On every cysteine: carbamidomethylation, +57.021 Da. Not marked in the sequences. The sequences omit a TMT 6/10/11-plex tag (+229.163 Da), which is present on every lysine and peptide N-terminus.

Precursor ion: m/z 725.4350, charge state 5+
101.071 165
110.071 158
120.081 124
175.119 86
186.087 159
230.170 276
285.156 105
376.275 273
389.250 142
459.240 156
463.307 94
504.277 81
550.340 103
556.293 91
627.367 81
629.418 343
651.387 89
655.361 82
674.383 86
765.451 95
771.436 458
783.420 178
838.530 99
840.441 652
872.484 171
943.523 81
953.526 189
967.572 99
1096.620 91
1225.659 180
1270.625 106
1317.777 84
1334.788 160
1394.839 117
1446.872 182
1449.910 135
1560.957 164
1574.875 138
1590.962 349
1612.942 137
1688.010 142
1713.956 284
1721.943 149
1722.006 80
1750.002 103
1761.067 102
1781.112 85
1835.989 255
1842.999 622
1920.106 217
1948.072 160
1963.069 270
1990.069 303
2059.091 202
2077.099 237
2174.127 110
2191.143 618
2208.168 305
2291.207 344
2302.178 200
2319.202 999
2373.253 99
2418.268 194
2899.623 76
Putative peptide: LVGGTTPGKGGQTHLGLPVFNTVKEAK
Certainty: 90%
Elemental formula: C153[13C]16H280N38[15N]4O44
Monoisotopic mass: 3622.1382 Da
Matched intensity: 17%
Cleavages seen: 7 of 26
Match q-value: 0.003
Protein: Succinate--CoA ligase [ADP/GDP-forming] subunit alpha, mitochondrial (SUCLG1, P53597)
Position in protein: 82-108
Taxon: Homo sapiens
Stretches of unproven order: L1-T13, P18-V19, F20-A26
Explained peaks: 1590.962 -> y10; 230.170 -> cleaved tag; 376.275 -> y1; 1920.106 -> b16; 101.071 -> imm(Q); 110.071 -> imm(H); 1612.942 -> b13; 120.081 -> imm(F); 1394.839 -> y8; 1750.002 -> b14; 1761.067 -> y12; 1722.006 -> a14

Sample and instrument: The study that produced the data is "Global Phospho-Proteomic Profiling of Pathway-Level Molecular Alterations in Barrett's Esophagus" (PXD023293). The sample comes from Homo sapiens. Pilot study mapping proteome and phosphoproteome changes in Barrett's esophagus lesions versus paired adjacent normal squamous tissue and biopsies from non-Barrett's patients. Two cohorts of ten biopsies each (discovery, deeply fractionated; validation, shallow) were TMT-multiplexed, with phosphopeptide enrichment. The sample: material: esophageal biopsy; multiplexed: Barrett's esophagus, paired adjacent normal and non-Barrett's control biopsies. The protein sample was treated with trypsin for digestion. Instrument: Q Exactive HF-X. The software merged each recognised isotope cluster into one peak at charge 1.